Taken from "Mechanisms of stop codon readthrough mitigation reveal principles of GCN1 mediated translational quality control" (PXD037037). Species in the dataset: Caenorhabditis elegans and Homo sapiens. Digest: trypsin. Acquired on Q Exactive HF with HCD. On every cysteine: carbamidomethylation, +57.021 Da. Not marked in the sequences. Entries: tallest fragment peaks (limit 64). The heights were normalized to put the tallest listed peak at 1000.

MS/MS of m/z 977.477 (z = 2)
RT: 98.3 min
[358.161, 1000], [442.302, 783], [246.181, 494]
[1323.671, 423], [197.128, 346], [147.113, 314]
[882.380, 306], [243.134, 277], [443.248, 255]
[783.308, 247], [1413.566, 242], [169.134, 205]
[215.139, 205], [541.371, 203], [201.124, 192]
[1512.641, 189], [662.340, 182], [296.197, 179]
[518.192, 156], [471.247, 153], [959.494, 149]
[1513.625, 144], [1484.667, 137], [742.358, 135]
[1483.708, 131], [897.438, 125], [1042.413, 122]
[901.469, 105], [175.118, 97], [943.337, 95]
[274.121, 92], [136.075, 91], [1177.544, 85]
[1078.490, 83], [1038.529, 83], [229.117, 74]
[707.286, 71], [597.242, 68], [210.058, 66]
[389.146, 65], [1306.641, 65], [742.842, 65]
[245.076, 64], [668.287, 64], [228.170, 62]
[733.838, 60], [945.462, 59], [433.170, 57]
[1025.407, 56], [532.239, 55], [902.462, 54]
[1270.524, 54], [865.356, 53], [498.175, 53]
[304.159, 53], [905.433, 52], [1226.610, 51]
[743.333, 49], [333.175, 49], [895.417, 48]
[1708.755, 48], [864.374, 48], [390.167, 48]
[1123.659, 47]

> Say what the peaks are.
358.161 -> b3, 442.302 -> y4, 246.181 -> y2, 1323.671 -> y12, 197.128 -> VP internal, 147.113 -> y1, 243.134 -> b2, 443.248 -> a4, 1413.566 -> b12, 169.134 -> VP-CO internal, 215.139 -> a2, 541.371 -> y5, 201.124 -> DI-CO internal, 1512.641 -> b13, 662.340 -> y12++, 296.197 -> VPV internal, 518.192 -> EDIC internal, 471.247 -> b4, 742.358 -> y13++, 1483.708 -> y13, 901.469 -> y8, 274.121 -> IC internal, 1038.529 -> y9, 229.117 -> DI internal, 707.286 -> b12++, 389.146 -> DIC internal, 1306.641 -> y12-NH3, 245.076 -> ED internal, 228.170 -> y2-H2O, 733.838 -> y13-NH3++, 498.175 -> HNMD internal, 1226.610 -> y11, 895.417 -> b16-H2O++, 1708.755 -> b15

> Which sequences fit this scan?
LEDICPSTHNMDVPVVK
Match probability: 0.99

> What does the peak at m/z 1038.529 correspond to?
The peak at m/z 1038.529 comes from y9, that is, the last 9 residues (HNMDVPVVK), charge 1+.

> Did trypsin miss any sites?
The peptide contains none.